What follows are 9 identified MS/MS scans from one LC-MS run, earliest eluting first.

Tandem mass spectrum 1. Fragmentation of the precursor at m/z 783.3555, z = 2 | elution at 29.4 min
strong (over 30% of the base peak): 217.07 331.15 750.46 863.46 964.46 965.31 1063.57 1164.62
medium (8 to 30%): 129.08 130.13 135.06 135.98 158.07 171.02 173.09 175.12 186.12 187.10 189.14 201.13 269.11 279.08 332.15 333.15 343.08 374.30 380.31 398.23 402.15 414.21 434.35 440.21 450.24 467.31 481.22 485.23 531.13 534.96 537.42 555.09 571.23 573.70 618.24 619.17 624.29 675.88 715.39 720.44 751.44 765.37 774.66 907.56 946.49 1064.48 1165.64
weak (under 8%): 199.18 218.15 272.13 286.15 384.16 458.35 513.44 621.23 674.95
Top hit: DTNADSTATAQESVR - 0.90
Modified residues: none; Formula: C60H100N20O29; Observed mass: 1564.696 Da; Order not fixed by the main ion series: D1-T2, D5-A10, Q11-V14
Peak assignments:
y1	175.12
y5	618.24
y11	1164.62
b2	217.07
b3	331.15
b4	402.15
y1-NH3	158.07
b2-H2O	199.18
b4-H2O	384.16
a2	189.14
y11 M+1	1165.64

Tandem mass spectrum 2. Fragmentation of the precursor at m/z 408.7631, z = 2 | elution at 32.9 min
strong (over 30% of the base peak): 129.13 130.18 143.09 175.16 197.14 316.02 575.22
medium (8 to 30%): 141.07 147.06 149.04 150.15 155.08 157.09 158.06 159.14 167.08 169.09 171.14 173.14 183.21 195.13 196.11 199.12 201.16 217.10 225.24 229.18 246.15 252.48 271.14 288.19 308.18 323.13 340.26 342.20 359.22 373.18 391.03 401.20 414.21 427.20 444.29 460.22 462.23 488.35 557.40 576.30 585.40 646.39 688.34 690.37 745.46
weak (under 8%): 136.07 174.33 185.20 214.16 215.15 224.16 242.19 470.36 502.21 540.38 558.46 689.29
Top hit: KISDLLK - 0.99
Modified residues: none; Formula: C37H69N9O11; Observed mass: 815.512 Da; Order not fixed by the main ion series: none
Peak assignments:
y1	147.06
y3	373.18
y4	488.35
y5	575.22
y5²⁺	288.19
y6	688.34
b4	444.29
b5	557.40
y1-H2O	129.13
y4-H2O	470.36
b2-H2O	224.16
b2-NH3	225.24
b4-NH3	427.20
b5-NH3	540.38
a2	214.16
y5 M+1	576.30
y6 M+1	689.29

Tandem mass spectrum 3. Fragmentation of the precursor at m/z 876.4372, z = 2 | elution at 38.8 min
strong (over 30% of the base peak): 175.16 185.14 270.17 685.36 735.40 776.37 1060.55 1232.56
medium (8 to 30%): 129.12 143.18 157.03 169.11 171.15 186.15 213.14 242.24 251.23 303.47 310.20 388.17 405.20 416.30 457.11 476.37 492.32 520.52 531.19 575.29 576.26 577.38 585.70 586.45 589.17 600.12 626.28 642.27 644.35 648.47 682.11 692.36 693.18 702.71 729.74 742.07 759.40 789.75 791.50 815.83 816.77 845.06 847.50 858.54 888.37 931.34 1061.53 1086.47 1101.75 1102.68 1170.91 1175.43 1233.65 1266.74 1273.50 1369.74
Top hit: GIVLHGDPIDSASSNGGR - 0.99
Modified residues: none; Formula: C72H118N24O27; Observed mass: 1750.860 Da; Order not fixed by the main ion series: G1-I2, P8-D10, A12-G17
Peak assignments:
y1	175.16
y7	648.47
y8	735.40
y11	1060.55
y12	1175.43
y13	1232.56
y14	1369.74
y14²⁺	685.36
y15²⁺	742.07
y16²⁺	791.50
b2	171.15
b3	270.17
b7	692.36
a2	143.18
a3	242.24
a5	492.32
b6 or y6	577.38
y11 M+1	1061.53
y13 M+1	1233.65

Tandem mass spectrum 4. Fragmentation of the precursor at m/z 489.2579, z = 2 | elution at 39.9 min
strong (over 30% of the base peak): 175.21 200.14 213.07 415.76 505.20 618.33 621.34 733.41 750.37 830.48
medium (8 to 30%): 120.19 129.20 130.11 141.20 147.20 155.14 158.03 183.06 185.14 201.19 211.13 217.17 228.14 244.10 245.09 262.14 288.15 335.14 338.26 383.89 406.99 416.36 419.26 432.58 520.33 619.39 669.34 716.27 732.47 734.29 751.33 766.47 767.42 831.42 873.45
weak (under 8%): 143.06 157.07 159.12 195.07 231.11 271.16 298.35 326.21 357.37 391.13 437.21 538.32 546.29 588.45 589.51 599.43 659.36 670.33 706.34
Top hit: NIETTMLR - 0.99
Modified residues: none; Formula: C40H72N12O14S; Observed mass: 976.501 Da; Order not fixed by the main ion series: N1-I2
Peak assignments:
y1	175.21
y2	288.15
y3	419.26
y4	520.33
y5	621.34
y6	750.37
b2	228.14
b3	357.37
y1-H2O	157.07
y2-NH3	271.16
b2-NH3	211.13
a2	200.14
y6 M+1	751.33

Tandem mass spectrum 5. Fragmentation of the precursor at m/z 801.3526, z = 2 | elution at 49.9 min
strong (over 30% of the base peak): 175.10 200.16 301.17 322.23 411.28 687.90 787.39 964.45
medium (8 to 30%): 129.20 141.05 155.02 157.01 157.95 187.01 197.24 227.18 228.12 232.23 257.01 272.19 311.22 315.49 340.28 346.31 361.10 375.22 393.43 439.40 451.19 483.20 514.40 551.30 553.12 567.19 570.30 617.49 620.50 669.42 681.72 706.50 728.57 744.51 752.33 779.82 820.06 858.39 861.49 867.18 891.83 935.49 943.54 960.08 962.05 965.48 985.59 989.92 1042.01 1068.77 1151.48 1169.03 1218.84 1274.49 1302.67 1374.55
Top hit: NISGEHPDWDEFR - 0.99
Modified residues: none; Formula: C70H96N20O24; Observed mass: 1600.691 Da; Order not fixed by the main ion series: S3-E5, P7-D8, W9-D10
Peak assignments:
y1	175.10
y2	322.23
y3	451.19
y5	752.33
y7	964.45
y8²⁺	551.30
y11	1374.55
y11²⁺	687.90
y12²⁺	744.51
b2	228.12
b10	1151.48
y1-H2O	157.01
b5-H2O	483.20
a2	200.16
y7 M+1	965.48

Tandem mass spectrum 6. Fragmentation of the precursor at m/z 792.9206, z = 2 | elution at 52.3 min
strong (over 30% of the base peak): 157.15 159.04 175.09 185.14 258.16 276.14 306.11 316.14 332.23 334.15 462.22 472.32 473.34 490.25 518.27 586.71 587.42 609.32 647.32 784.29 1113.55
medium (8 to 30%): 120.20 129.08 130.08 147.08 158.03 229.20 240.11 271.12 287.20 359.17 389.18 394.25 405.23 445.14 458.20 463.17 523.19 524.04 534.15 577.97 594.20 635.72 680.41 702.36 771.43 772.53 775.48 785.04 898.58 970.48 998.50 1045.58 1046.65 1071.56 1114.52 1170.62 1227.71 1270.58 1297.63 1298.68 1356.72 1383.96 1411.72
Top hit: ALLDQEGRDDLALR - 0.99
Modified residues: none; Formula: C66H113N21O24; Observed mass: 1583.827 Da; Order not fixed by the main ion series: A1-L2, L3-D4, Q5-E6, G7-R8
Peak assignments:
y1	175.09
y3	359.17
y4	472.32
y5	587.42
y6	702.36
y8²⁺	458.20
y10²⁺	586.71
b2	185.14
b9	998.50
b10	1113.55
b12	1297.63
y8-NH3	898.58
y10-H2O²⁺	577.97
y11-NH3	1270.58
a2	157.15
a9	970.48
b5-H2O or y9²⁺	523.19
parent-H2O²⁺	784.29
y4 M+1	473.34
b10 M+1	1114.52
b12 M+1	1298.68

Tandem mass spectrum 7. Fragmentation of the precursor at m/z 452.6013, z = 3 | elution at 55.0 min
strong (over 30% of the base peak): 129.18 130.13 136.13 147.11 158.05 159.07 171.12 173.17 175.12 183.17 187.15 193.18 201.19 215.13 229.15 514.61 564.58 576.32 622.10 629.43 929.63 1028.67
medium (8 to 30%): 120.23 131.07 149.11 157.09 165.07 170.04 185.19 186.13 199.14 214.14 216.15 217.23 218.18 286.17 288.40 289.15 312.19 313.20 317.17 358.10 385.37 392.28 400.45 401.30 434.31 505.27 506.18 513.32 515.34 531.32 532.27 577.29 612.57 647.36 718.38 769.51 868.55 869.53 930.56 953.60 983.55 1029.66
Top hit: LDVVEDRLVGIK - 0.99
Modified residues: none; Formula: C60H106N16O19; Observed mass: 1354.782 Da; Order not fixed by the main ion series: E5-V9, G10-I11
Peak assignments:
y1	147.11
y3	317.17
y8	929.63
y9	1028.67
y9²⁺	514.61
y10²⁺	564.58
y11²⁺	622.10
b2	229.15
y1-H2O	129.18
a2	201.19
y8 M+1	930.56
y9 M+1	1029.66

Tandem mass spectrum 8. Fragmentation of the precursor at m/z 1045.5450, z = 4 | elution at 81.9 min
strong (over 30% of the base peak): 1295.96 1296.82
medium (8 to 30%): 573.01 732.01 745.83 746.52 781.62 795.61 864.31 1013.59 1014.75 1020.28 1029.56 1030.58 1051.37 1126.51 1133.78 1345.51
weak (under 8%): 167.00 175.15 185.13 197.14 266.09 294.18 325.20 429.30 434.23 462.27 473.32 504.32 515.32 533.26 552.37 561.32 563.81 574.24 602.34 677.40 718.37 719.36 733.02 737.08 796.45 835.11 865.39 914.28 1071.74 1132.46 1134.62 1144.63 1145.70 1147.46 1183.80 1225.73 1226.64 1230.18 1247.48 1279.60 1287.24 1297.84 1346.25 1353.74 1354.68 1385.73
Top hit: FRGEVEPVDPVAGHVPGAVNLPSTGLLNPDGTLRDEAQVR - 0.90
Modified residues: none; Formula: C182H292N54O59; Observed mass: 4178.151 Da; Order not fixed by the main ion series: F1-E6, P7-D9, A12-G13, P16-V19, N20-L21, P22-D30, G31-D35, A37-V39
Peak assignments:
y1	175.15
y4	473.32
y5	602.34
y10	1144.63
y10²⁺	573.01
y19²⁺	1020.28
y21²⁺	1133.78
y25²⁺	1295.96
y25³⁺	864.31
y26²⁺	1345.51
y31³⁺	1051.37
b6	718.37
b9	1029.56
b9²⁺	515.32
b10	1126.51
b11	1225.73
b13	1353.74
b13²⁺	677.40
b14²⁺	745.83
b15²⁺	795.61
b12-NH3	1279.60
b27-H2O²⁺	1346.25
a4	462.27
a5	561.32
b6 M+1	719.36
b9 M+1	1030.58
y10 M+1	1145.70
b11 M+1	1226.64
b13 M+1	1354.68

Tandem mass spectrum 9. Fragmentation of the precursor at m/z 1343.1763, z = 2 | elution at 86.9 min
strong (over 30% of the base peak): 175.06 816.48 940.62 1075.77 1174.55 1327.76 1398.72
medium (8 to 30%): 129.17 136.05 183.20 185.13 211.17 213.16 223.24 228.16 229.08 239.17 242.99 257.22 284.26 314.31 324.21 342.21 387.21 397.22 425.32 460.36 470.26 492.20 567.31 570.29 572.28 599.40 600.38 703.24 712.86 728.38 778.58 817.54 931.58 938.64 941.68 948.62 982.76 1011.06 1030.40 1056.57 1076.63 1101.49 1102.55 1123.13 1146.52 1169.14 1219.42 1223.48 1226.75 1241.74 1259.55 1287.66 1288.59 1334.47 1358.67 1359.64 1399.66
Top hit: FSGGTTGLC[Carbamidomethyl]VGHIAPEAVDGGPIAFVR - 0.90
Modified residues: carbamidomethylation on C9; Formula: C119H185N33O36S; Observed mass: 2684.338 Da; Order not fixed by the main ion series: F1-G4, T5-H12, A17-V18, G20-I23, A24-V26
Peak assignments:
y1	175.06
y4	492.20
y8	816.48
y9	931.58
y11	1101.49
y13	1327.76
y14	1398.72
y23²⁺	1169.14
b12	1174.55
b13	1287.66
b14	1358.67
b15²⁺	728.38
a12	1146.52
parent-H2O²⁺	1334.47
y8 M+1	817.54
y11 M+1	1102.55
b13 M+1	1288.59
b14 M+1	1359.64
y14 M+1	1399.66

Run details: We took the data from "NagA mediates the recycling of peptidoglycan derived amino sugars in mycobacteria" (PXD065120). organism=Mycolicibacterium smegmatis. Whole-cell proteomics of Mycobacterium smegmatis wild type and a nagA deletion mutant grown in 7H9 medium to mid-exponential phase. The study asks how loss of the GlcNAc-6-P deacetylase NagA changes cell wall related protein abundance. Recorded for this sample: material: whole cells; medium: Middlebrook 7H9; time: mid-exponential phase (OD600 0.8); genotype: nagA deletion mutant. Proteolytic enzyme: trypsin. The experiment used Orbitrap Fusion as its mass spectrometer. Expect fragment mass errors of up to 0.5 m/z.